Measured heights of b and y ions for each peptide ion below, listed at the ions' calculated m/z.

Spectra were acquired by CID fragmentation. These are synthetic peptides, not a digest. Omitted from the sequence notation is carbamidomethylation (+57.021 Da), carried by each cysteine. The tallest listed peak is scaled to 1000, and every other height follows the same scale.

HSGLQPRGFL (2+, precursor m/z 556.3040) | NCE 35
#1 887.510 <1000> <y8>
#2 974.542 <667> <y9>
#3 589.346 <556> <y5>
#4 225.098 <370> <b2>
#5 523.262 <296> <b5>
#6 717.404 <259> <y6>
#7 490.757 <222> <b9^2>
#8 395.204 <111> <b4>
#9 830.488 <111> <y7>
#10 487.775 <74> <y9^2>
#11 388.712 <37> <b7^2>

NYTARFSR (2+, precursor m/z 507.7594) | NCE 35
#1 377.188 <1000> <b6^2>
#2 840.400 <732> <b7>
#3 409.219 <708> <y3>
#4 278.114 <610> <b2>
#5 175.119 <512> <y1>
#6 450.738 <439> <y7^2>
#7 369.206 <415> <y6^2>
#8 737.405 <342> <y6>
#9 606.299 <293> <b5>
#10 262.151 <244> <y2>
#11 379.161 <219> <b3>
#12 318.682 <171> <y5^2>
#13 636.358 <122> <y5>
#14 753.368 <122> <b6>
#15 420.704 <73> <b7^2>
#16 565.320 <73> <y4>
#17 283.164 <49> <y4^2>

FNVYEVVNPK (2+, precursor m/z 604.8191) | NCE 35
#1 848.451 <1000> <y7>
#2 262.119 <630> <b2>
#3 947.520 <520> <y8>
#4 358.208 <480> <y3>
#5 685.388 <460> <y6>
#6 361.187 <330> <b3>
#7 851.430 <260> <b7>
#8 556.345 <230> <y5>
#9 457.277 <210> <y4>
#10 244.166 <170> <y2>
#11 965.473 <130> <b8>
#12 524.250 <120> <b4>
#13 752.361 <120> <b6>
#14 653.293 <80> <b5>
#15 474.263 <40> <y8^2>
#16 1061.563 <30> <y9>
#17 1062.526 <20> <b9>
#18 343.198 <10> <y6^2>
#19 424.729 <10> <y7^2>

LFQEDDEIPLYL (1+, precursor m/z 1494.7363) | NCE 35
#1 990.441 <1000> <b8>
#2 1363.642 <670> <b11>
#3 1200.578 <170> <b10>
#4 877.357 <110> <b7>
#5 862.456 <70> <y7>
#6 505.302 <50> <y4>
#7 618.386 <50> <y5>
#8 748.315 <40> <b6>
#9 633.288 <30> <b5>
#10 1087.494 <30> <b9>
#11 1234.584 <20> <y10>
#12 518.261 <10> <b4>

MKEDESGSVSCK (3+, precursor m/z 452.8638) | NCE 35
#1 394.175 <1000> <y3>
#2 493.244 <520> <y4>
#3 432.674 <340> <b8^2>
#4 613.272 <260> <y11^2>
#5 580.276 <240> <y5>
#6 360.647 <200> <b6^2>
#7 482.208 <200> <b9^2>
#8 633.255 <200> <b5>
#9 637.297 <200> <y6>
#10 720.287 <180> <b6>
#11 319.152 <160> <y6^2>
#12 362.668 <140> <y7^2>
#13 389.185 <140> <b3>
#14 247.126 <120> <y4^2>
#15 290.642 <120> <y5^2>
#16 317.131 <100> <b5^2>
#17 777.308 <100> <b7>
#18 864.340 <100> <b8>
#19 549.224 <80> <y10^2>
#20 260.143 <60> <b2>
#21 504.212 <60> <b4>
#22 605.739 <60> <b11^2>
#23 307.143 <40> <y2>
#24 484.703 <40> <y9^2>
#25 525.724 <40> <b10^2>
#26 724.329 <40> <y7>
#27 427.190 <20> <y8^2>

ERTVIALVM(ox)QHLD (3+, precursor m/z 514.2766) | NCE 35
#1 486.267 <1000> <b4>
#2 659.282 <320> <y5>
#3 441.774 <300> <b8^2>
#4 392.240 <240> <b7^2>
#5 670.388 <240> <b6>
#6 436.221 <230> <y7^2>
#7 758.350 <190> <y6>
#8 704.392 <170> <b12^2>
#9 783.472 <170> <b7>
#10 379.679 <130> <y6^2>
#11 471.739 <110> <y8^2>
#12 335.698 <70> <b6^2>
#13 599.351 <70> <b5>
#14 647.850 <70> <b11^2>
#15 330.145 <60> <y5^2>
#16 384.188 <50> <y3>
#17 871.434 <40> <y7>
#18 387.199 <30> <b3>
#19 579.321 <30> <b10^2>
#20 706.390 <30> <y12^2>
#21 882.541 <30> <b8>
#22 247.129 <20> <y2>
#23 286.151 <20> <b2>
#24 300.179 <20> <b5^2>
#25 942.471 <20> <y8>
#26 628.339 <10> <y11^2>

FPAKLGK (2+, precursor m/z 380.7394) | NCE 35
#1 307.205 <1000> <y6^2>
#2 516.350 <510> <y5>
#3 613.403 <430> <y6>
#4 245.128 <160> <b2>
#5 614.366 <130> <b6>
#6 316.166 <40> <b3>
#7 317.218 <40> <y3>
#8 445.313 <40> <y4>
#9 444.261 <30> <b4>
#10 258.679 <20> <y5^2>
#11 557.345 <20> <b5>
#12 204.134 <10> <y2>

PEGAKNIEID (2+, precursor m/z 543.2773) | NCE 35
#1 476.759 <1000> <b9^2>
#2 839.426 <600> <b8>
#3 859.452 <250> <y8>
#4 420.217 <220> <b8^2>
#5 247.129 <170> <y2>
#6 710.383 <130> <b7>
#7 227.103 <70> <b2>
#8 355.161 <50> <b4>
#9 483.256 <40> <b5>
#10 731.393 <30> <y6>
#11 952.510 <30> <b9>
#12 988.495 <30> <y9>
#13 284.124 <20> <b3>
#14 355.695 <20> <b7^2>
#15 376.171 <20> <y3>
#16 597.299 <20> <b6>
#17 802.430 <10> <y7>

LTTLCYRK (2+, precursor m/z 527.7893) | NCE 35
#1 420.723 <1000> <y6^2>
#2 471.247 <750> <y7^2>
#3 840.440 <700> <y6>
#4 626.308 <630> <y4>
#5 739.392 <350> <y5>
#6 466.277 <180> <y3>
#7 908.466 <150> <b7>
#8 215.139 <130> <b2>
#9 941.487 <70> <y7>
#10 303.214 <50> <y2>
#11 370.200 <50> <y5^2>
#12 454.737 <50> <b7^2>
#13 313.658 <30> <y4^2>
#14 316.187 <30> <b3>
#15 429.271 <30> <b4>

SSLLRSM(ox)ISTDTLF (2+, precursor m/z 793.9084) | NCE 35
#1 711.369 <1000> <b13^2>
#2 654.827 <510> <b12^2>
#3 904.492 <440> <b8>
#4 557.341 <160> <b5>
#5 991.524 <140> <b9>
#6 1308.646 <140> <b12>
#7 1092.572 <120> <b10>
#8 683.325 <100> <y6>
#9 1207.599 <100> <b11>
#10 1030.476 <70> <y9>
#11 750.392 <60> <y13^2>
#12 604.303 <50> <b11^2>
#13 380.218 <40> <y3>
#14 706.876 <40> <y12^2>
#15 1186.577 <40> <y10>
#16 279.170 <30> <y2>
#17 596.293 <30> <y5>
#18 644.373 <30> <b6>
#19 495.245 <20> <y4>
#20 593.792 <20> <y10^2>
#21 650.334 <20> <y11^2>
#22 401.239 <10> <b4>
#23 943.444 <10> <y8>
#24 1299.661 <10> <y11>
#25 1421.730 <10> <b13>

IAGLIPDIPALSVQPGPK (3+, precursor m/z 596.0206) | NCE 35
#1 659.872 <1000> <y13^2>
#2 497.290 <840> <y10^2>
#3 468.318 <480> <b5>
#4 712.399 <480> <y7>
#5 793.482 <400> <b8>
#6 526.298 <340> <y5>
#7 625.367 <280> <y6>
#8 398.240 <270> <y4>
#9 801.467 <240> <y16^2>
#10 961.572 <240> <b10>
#11 716.414 <190> <y14^2>
#12 355.234 <140> <b4>
#13 413.245 <130> <y8^2>
#14 680.398 <130> <b7>
#15 772.956 <130> <y15^2>
#16 553.832 <110> <y11^2>
#17 825.483 <90> <y8>
#18 565.371 <80> <b6>
#19 356.703 <70> <y7^2>
#20 993.573 <70> <y10>
#21 836.985 <50> <y17^2>
#22 242.150 <40> <b3>
#23 244.166 <40> <y2>
#24 1074.656 <40> <b11>
#25 896.520 <30> <y9>
#26 185.128 <20> <b2>
#27 448.764 <20> <y9^2>
#28 1161.688 <20> <b12>
#29 301.187 <10> <y3>
#30 313.187 <10> <y6^2>
#31 890.535 <10> <b9>

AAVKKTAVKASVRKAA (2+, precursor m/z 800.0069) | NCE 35
#1 1101.674 <1000> <y11>
#2 755.483 <740> <b15^2>
#3 830.521 <560> <y8>
#4 702.426 <540> <y7>
#5 1000.626 <480> <y10>
#6 929.589 <390> <y9>
#7 1229.769 <370> <y12>
#8 719.964 <350> <b14^2>
#9 769.493 <350> <b8>
#10 679.436 <340> <y13^2>
#11 631.389 <230> <y6>
#12 670.425 <200> <b7>
#13 764.488 <200> <y15^2>
#14 615.388 <160> <y12^2>
#15 728.970 <160> <y14^2>
#16 498.340 <130> <b5>
#17 599.388 <130> <b6>
#18 897.588 <130> <b9>
#19 370.245 <100> <b4>
#20 528.332 <100> <b11^2>
#21 968.625 <100> <b10>
#22 655.917 <90> <b13^2>
#23 445.288 <60> <y4>
#24 544.357 <60> <y5>
#25 1310.827 <40> <b13>
#26 465.298 <30> <y9^2>
#27 1154.726 <30> <b12>
#28 1357.864 <30> <y13>
#29 289.187 <20> <y3>
#30 1055.657 <20> <b11>
#31 484.816 <10> <b10^2>